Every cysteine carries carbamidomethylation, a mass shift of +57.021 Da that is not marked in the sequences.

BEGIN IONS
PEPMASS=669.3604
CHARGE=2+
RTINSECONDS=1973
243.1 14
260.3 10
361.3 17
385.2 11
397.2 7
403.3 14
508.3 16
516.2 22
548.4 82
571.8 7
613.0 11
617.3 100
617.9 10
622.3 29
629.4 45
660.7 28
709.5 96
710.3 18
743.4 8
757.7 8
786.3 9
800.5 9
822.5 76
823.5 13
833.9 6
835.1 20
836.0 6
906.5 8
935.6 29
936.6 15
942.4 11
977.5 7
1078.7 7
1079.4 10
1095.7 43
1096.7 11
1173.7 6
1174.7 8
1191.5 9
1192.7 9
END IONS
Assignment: IECLLSNFTIK
P(correct): 99%
Precursor mass error: +0.1 ppm | Observed mass: 1336.706 Da | Residues whose order the peaks leave open: none
Fragment assignments: 709.5 = y6; 548.4 = y9^2; 822.5 = y7; 629.4 = b5; 1095.7 = y9; 935.6 = y8; 622.3 = y5; 660.7 = precursor-H2O^2; 516.2 = b4; 710.3 = y6 iso1; 361.3 = y3; 508.3 = y4; 936.6 = y8 iso1; 243.1 = b2; 403.3 = b3; 823.5 = y7 iso1; 1096.7 = y9 iso1; 385.2 = b3-H2O; 613.0 = y10^2; 260.3 = y2; 1191.5 = b10; 1174.7 = b10-NH3; 977.5 = b8; 1173.7 = b10-H2O

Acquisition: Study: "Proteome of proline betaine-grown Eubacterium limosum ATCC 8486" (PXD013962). This one is from Eubacterium limosum. Conditions of this sample: strain: ATCC 8486; material: cells; medium: defined medium with 50 mM proline betaine; treatment: growth substrate proline betaine. The peptides come from proteins digested with trypsin. Data were collected on Orbitrap Fusion. Fragment masses are of low resolution, good to about 0.5 m/z.